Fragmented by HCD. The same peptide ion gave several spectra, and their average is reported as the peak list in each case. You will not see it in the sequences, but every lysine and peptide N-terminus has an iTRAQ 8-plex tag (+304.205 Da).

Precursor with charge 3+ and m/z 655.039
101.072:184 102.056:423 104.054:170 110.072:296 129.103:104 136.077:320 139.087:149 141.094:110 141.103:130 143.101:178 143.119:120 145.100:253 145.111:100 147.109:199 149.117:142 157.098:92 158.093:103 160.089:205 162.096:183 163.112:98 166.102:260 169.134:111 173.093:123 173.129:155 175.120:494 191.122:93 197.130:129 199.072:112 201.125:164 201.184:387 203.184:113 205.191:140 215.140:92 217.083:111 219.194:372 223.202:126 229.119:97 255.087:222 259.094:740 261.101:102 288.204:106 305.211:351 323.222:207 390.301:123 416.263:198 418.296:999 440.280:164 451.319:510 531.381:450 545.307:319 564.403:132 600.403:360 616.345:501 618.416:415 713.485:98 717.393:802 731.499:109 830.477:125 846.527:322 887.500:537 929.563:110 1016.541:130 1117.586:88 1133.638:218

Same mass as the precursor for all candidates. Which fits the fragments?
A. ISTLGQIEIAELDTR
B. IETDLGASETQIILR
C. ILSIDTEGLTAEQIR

ILSIDTEGLTAEQIR, listed as C.

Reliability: confident
Annotated peaks:
- y_1, 175.120
- y_2, 288.204
- y_3, 416.263
- y_4, 545.307
- y_5, 616.345
- y_6, 717.393
- y_7, 830.477
- y_8, 887.500
- y_9, 1016.541
- y_10, 1117.586
- b_1, 418.296
- b_2, 531.381
- b_3, 618.416
- b_4, 731.499
- b_5, 846.527
- b_8, 1133.638
- y_1-NH3, 158.093
- b_3-H2O, 600.403
- b_4-H2O, 713.485
- b_6-H2O, 929.563
- a_1, 390.301
- internal-TA-CO, 145.100
- internal-TA, 173.093
- internal-LS-CO, 173.129
- internal-LT-H2O, 197.130
- internal-DT-H2O, 199.072
- internal-LS, 201.125
- internal-LT, 215.140
- internal-DT, 217.083
- internal-ID, 229.119
- imm Q, 101.072
- imm E, 102.056
- cleaved tag, 305.211